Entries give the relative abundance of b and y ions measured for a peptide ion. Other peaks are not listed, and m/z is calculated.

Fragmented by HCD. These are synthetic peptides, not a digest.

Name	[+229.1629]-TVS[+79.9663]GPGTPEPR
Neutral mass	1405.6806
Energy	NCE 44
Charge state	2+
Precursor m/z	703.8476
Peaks
810.410 [7.00] y8
753.389 [7.00] y7
498.267 [14.00] y4
430.286 [11.00] b2
331.218 [25.00] b1
272.172 [100.00] y2
175.119 [64.01] y1

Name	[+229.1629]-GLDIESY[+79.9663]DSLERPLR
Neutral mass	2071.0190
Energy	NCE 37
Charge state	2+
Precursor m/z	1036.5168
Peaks
1557.731 [4.00] y12
1531.677 [4.00] b11
1202.518 [13.00] b8
949.461 [9.00] b14++
870.516 [21.00] y7
779.369 [6.00] y12++
757.429 [18.01] b5
628.387 [14.00] b4
541.357 [12.00] y4
515.303 [100.00] b3
435.761 [4.00] y7++
400.276 [14.00] b2
385.256 [18.99] y3
287.192 [23.00] b1
175.119 [18.01] y1

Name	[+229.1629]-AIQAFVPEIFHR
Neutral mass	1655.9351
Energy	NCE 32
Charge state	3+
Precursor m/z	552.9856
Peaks
1044.562 [1.00] y8
897.494 [6.00] y7
859.524 [17.00] b6
798.426 [100.00] y6
760.456 [62.01] b5
701.373 [11.00] y5
613.387 [77.00] b4
572.330 [17.00] y4
542.350 [18.99] b3
459.246 [8.00] y3
449.251 [2.00] y7++
414.291 [6.00] b2
399.716 [50.00] y6++
312.178 [3.00] y2
301.207 [2.00] b1
175.119 [7.00] y1

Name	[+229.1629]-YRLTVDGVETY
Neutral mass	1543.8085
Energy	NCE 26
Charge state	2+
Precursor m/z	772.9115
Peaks
1363.742 [1.00] b10
1262.694 [12.00] b9
1133.652 [8.00] b8
1034.583 [2.00] b7
977.562 [7.00] b6
862.535 [2.00] b5
763.466 [2.00] b4
682.375 [46.00] b10++
631.851 [56.01] b9++
568.261 [2.00] y5
567.329 [11.00] b8++
549.335 [1.00] b2
517.795 [4.00] b7++
489.285 [100.00] b6++
431.771 [2.00] b5++
412.171 [2.00] y3
283.129 [14.00] y2
182.081 [8.00] y1

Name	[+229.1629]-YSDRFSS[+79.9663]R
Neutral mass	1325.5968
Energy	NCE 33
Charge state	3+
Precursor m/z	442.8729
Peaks
595.292 [100.00] b3
493.251 [4.00] b6++
480.266 [31.01] b2
449.735 [13.00] b5++
393.234 [30.00] b1
376.200 [68.99] b4++
175.119 [42.99] y1